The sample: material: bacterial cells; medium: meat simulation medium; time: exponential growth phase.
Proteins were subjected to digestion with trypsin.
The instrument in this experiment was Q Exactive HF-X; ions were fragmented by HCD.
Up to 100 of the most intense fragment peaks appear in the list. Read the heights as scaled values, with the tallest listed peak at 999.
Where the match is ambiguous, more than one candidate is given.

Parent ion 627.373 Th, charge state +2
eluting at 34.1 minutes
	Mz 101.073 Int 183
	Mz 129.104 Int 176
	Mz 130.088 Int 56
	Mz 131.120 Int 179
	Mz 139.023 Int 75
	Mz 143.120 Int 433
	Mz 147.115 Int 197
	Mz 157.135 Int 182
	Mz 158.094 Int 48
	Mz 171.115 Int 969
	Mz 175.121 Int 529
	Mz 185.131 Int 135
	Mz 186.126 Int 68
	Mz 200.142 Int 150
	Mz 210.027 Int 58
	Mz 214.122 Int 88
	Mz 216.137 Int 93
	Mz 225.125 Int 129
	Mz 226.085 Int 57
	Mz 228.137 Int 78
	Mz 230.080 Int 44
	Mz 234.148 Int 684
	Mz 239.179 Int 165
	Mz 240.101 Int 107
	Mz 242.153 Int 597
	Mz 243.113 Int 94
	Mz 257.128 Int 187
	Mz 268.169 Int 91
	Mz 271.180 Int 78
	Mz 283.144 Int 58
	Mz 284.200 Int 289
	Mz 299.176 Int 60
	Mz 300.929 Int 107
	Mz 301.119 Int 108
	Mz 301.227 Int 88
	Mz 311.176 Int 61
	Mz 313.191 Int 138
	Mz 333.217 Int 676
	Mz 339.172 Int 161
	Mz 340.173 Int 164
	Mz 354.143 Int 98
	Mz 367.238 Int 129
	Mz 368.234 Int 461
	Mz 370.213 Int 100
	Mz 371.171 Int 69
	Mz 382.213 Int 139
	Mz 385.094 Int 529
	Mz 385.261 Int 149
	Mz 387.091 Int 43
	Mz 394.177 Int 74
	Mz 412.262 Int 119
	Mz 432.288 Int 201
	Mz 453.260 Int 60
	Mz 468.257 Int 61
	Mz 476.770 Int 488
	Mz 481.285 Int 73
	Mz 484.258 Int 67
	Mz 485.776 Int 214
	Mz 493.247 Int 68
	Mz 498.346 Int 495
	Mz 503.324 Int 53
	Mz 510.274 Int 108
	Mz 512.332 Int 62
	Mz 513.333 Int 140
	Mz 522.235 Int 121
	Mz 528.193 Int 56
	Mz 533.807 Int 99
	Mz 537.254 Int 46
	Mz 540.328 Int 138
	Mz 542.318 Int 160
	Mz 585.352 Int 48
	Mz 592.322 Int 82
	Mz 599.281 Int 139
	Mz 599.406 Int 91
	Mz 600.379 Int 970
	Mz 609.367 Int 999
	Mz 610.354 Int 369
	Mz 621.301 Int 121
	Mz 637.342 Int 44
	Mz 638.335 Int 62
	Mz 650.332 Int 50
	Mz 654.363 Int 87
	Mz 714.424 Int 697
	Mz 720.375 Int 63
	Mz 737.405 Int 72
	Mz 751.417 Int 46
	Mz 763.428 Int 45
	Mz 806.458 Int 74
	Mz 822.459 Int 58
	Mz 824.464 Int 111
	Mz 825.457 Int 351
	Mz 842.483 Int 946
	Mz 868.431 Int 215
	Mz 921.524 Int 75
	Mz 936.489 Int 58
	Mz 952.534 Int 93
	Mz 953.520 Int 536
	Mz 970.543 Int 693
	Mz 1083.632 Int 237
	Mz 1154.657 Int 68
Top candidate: VAIQQNPAVVSK [confident, 99%]
Mods: none; Share of listed intensity explained: 60%; Bond coverage: 11 of 11; Order not shown by the fragments: none
Identified fragments: Imm-Q (101.073); y1-H2O+ (129.104); y1-NH3+ (130.088); a2+ (143.120); y1+ (147.115); int. AI-CO (157.135); b2+ (171.115); int. AI (185.131); y2-H2O+ (216.137); y2+ (234.148); int. IQ (242.153); int. QN (243.113); int. QQ (257.128); int. PAV (268.169); int. NPA (283.144); b3+ (284.200); int. AIQ (313.191); y3+ (333.217); int. PAVV (367.238); int. IQQ (370.213); int. QQN (371.171); int. NPAV (382.213); b4+ (412.262); y4+ (432.288); y9-H2O++ (476.770); int. IQQN (484.258); y9++ (485.776); y5+ (503.324); y10-NH3++ (533.807); y10++ (542.318); y6+ (600.379); b6-NH3+ (637.342); b6+ (654.363); y7+ (714.424); b7+ (751.417); b8+ (822.459); y8-NH3+ (825.457); y8+ (842.483); b9+ (921.524); y9-H2O+ (952.534); y9-NH3+ (953.520); y9+ (970.543); y10+ (1083.632); y11+ (1154.657)